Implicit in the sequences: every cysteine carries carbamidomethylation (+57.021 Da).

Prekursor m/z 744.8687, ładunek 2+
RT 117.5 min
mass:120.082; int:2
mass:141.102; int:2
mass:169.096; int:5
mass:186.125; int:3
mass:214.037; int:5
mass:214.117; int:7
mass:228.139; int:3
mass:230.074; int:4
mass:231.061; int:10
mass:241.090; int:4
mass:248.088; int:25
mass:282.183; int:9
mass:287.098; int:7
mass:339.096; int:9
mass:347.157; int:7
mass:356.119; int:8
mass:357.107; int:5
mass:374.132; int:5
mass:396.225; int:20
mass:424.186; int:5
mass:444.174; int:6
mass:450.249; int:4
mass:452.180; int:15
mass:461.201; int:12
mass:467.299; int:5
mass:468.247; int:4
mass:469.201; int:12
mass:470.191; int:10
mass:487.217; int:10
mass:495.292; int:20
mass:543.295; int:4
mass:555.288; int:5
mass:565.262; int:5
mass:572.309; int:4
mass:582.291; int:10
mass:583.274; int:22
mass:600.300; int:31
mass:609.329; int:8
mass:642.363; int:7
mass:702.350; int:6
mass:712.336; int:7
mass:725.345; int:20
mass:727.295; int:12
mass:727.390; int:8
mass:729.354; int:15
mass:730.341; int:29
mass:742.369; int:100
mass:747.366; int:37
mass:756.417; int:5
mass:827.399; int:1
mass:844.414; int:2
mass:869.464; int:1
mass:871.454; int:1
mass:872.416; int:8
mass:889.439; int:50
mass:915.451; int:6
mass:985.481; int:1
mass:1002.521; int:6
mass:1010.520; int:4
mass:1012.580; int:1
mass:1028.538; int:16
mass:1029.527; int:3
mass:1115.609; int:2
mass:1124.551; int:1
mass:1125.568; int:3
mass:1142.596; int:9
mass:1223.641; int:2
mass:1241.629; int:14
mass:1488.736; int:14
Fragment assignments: no ion series assigned
Proposed sequence: none found

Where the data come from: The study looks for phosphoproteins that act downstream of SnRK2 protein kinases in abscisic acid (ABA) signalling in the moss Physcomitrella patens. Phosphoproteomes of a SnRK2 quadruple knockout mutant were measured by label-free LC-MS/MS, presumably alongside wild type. Protein digestion was performed with trypsin. For these measurements the instrument was TripleTOF 5600.